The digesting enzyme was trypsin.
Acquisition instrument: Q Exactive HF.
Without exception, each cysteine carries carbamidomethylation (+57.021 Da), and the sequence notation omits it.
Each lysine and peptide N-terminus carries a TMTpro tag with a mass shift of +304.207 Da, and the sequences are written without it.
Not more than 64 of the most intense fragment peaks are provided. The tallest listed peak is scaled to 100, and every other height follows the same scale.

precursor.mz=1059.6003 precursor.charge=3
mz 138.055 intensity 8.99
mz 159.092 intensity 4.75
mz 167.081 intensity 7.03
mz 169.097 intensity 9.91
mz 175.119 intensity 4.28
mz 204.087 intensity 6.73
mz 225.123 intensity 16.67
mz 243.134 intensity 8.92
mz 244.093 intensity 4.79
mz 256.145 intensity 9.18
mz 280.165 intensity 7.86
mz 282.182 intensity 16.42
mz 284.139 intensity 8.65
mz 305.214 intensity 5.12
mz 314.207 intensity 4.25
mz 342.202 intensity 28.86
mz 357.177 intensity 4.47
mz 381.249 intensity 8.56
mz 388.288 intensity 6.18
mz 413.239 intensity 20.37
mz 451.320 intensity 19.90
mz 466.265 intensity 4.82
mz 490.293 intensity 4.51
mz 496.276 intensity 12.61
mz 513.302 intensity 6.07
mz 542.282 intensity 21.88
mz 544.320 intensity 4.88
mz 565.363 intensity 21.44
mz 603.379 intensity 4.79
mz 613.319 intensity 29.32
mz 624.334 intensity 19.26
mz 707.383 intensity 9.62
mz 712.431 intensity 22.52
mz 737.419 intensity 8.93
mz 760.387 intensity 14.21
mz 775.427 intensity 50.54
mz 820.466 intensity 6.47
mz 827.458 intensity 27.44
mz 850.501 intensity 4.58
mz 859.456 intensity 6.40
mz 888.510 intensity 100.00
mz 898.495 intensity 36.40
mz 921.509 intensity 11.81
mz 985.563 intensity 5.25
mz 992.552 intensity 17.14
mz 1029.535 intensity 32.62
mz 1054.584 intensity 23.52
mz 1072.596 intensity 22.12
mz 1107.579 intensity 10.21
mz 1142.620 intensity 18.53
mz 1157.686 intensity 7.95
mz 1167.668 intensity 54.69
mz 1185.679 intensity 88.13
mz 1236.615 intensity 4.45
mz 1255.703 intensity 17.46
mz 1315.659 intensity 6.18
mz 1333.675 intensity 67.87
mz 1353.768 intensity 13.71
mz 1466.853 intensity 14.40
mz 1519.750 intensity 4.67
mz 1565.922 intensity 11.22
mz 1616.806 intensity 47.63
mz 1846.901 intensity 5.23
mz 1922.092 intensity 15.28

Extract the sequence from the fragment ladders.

Converting the precursor at m/z 1059.6003 (3+) to neutral mass gives 3175.779 Da.

y ions: C-terminus first, starting mass water plus a proton (19.018):
y1 451.320: +432.302 = K(+304.21)
y2 565.363: +114.043 = N
y3 712.431: +147.068 = F
y4 827.458: +115.027 = D
y5 898.495: +71.037 = A
y6 1029.535: +131.040 = M
y7 1142.620: +113.085 = L/I
y8 1255.703: +113.083 = L/I
Interval from the last y ion to the full peptide (MH+): 1921.08 = a stretch of undetermined residues

In the b series, reading runs from the N-terminus and begins at a proton (1.007):
b2 490.293: +489.286 = a gap that fits A + N, or G + Q, after taking off the terminal +304.21 (order open)
b3 603.379: +113.086 = L/I
b5 775.427: +172.048 = a gap that fits D + G (order open)
b6 888.510: +113.083 = L/I
b7 985.563: +97.053 = P
b8 1072.596: +87.033 = S
b9 1185.679: +113.083 = L/I
b11 1353.768: +168.089 = a gap that fits A + P (order open)
b12 1466.853: +113.085 = L/I
b13 1565.922: +99.069 = V
b? 1922.092: +356.170 = a stretch of undetermined residues

From these steps alone: [gap 489.286]L[gap 172.048]LPSL[gap 168.089]LV[gap 356.170]LLMADFNK. L is written for L/I.

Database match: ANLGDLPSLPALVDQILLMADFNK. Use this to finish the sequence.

- (tmtpro)-AN: calculated 489.287, observed 489.286
- GD: calculated 172.048, observed 172.048
- PA: calculated 168.090, observed 168.089
- DQI: calculated 356.170, observed 356.170
Its calculated mass is 3175.781 Da, and the precursor gives 3175.779.

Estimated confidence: high, 99%
Assignments: 169.10 -> int PA, 244.09 -> int DQ, 282.18 -> int LPA, 305.21 -> intact tag, 357.18 -> int DQI, 381.25 -> int PALV, 451.32 -> y(1), 466.27 -> int PSLPA, 490.29 -> b(2), 496.28 -> int PALVD, 565.36 -> y(2), 603.38 -> b(3), 624.33 -> int PALVDQ, 712.43 -> y(3), 775.43 -> b(5), 827.46 -> y(4), 888.51 -> b(6), 898.50 -> y(5), 985.56 -> b(7), 1029.54 -> y(6), 1054.58 -> b(8)-H2O, 1072.60 -> b(8), 1142.62 -> y(7), 1157.69 -> a(9), 1167.67 -> b(9)-H2O, 1185.68 -> b(9), 1255.70 -> y(8), 1353.77 -> b(11), 1466.85 -> b(12), 1565.92 -> b(13), 1922.09 -> b(16)